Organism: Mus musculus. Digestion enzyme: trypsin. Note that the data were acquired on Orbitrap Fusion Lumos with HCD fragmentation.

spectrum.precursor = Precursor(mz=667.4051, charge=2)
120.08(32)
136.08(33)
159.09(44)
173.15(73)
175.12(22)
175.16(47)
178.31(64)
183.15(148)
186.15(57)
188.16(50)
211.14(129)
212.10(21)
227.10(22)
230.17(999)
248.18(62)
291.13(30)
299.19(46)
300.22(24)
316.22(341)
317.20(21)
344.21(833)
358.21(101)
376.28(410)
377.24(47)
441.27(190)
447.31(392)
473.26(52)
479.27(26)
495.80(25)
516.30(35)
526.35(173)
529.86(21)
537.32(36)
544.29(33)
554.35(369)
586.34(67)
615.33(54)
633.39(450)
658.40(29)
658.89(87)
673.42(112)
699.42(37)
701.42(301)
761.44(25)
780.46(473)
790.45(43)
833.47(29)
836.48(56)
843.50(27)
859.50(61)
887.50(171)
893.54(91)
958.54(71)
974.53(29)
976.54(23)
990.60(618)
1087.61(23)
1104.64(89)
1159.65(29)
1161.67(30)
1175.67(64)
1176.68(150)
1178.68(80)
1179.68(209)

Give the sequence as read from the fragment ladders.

The precursor has m/z 667.4051 and charge 2+, which gives a neutral mass of 1332.796 Da.

Series: y; read from: C-terminus; start: water plus a proton (19.018):
y1 376.28: +357.26 = K(+229.16)
y2 447.31: +71.03 = A
y3 633.39: +186.08 = W
y4 780.46: +147.07 = F
y5 893.54: +113.08 = L/I
y6 990.60: +97.06 = P
Delta (MH+ - last y): 343.20 = N with the terminal +229.16

Starting from a proton (1.007), the b series reads from the N-terminus:
b1 344.21: +343.20 = N with the terminal +229.16
b2 441.27: +97.06 = P
b3 554.35: +113.08 = L/I
b4 701.42: +147.07 = F
b5 887.50: +186.08 = W
b6 958.54: +71.04 = A
Gap between the last b ion and the whole peptide (MH+, less water): 357.25 = K(+229.16)

The peptide [TMT6plex]-NPLFWAK[TMT6plex] is the match, with a theoretical mass of 1332.796 Da. Telling L from I takes more than these masses.

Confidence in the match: confident, 99%
Peak labels: 230.17: cleaved tag | 344.21: b1 | 990.60: y6 | 780.46: y4 | 633.39: y3 | 376.28: y1 | 447.31: y2 | 554.35: b3 | 316.22: a1 | 701.42: b4 | 441.27: b2 | 526.35: a3 | 887.50: b5 | 183.15: PL-CO internal | 211.14: PL internal | 673.42: a4 | 358.21: PLF internal | 893.54: y5 | 658.89: precursor-NH3(2+) | 958.54: b6 | 859.50: a5 | 615.33: PLFWA internal | 159.09: imm W | 537.32: b3-NH3 | 544.29: PLFW internal | 120.08: imm F | 658.40: precursor-H2O(2+) | 495.80: y6(2+)